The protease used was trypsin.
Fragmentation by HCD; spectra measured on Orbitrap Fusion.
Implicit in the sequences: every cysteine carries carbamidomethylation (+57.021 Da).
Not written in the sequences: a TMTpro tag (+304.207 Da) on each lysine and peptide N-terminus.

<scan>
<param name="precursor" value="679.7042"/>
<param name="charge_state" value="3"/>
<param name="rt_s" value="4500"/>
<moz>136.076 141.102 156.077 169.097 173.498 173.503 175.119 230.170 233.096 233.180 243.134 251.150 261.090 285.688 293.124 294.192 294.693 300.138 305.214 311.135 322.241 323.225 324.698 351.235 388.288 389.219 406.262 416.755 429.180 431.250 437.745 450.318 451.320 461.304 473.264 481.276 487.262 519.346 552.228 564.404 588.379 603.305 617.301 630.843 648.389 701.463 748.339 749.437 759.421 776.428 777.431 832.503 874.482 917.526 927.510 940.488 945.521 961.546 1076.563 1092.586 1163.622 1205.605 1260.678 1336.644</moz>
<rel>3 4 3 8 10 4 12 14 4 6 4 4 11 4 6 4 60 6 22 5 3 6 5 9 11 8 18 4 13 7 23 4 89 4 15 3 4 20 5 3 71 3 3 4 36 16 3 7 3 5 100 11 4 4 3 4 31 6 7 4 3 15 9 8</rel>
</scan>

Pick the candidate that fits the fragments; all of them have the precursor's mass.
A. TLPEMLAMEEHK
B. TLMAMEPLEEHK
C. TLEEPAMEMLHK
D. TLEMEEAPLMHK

TLEEPAMEMLHK, listed as C.

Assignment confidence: 0.99
Ions assigned:
mz,ion
451.32,y1
588.38,y2
294.69,y2(2+)
701.46,y3
351.24,y3(2+)
832.50,y4
416.76,y4(2+)
961.55,y5
481.28,y5(2+)
1092.59,y6
1163.62,y7
1260.68,y8
630.84,y8(2+)
406.26,b1
519.35,b2
648.39,b3
777.43,b4
874.48,b5
945.52,b6
1076.56,b7
1205.61,b8
1336.64,b9
759.42,b4-H2O
927.51,b6-H2O
749.44,a4
917.53,a6
141.10,internal-PA-CO
169.10,internal-PA
233.10,internal-ME-CO
243.13,internal-LE
251.15,internal-LH
261.09,internal-ME
300.14,internal-PAM
429.18,internal-EPAM
305.21,intact tag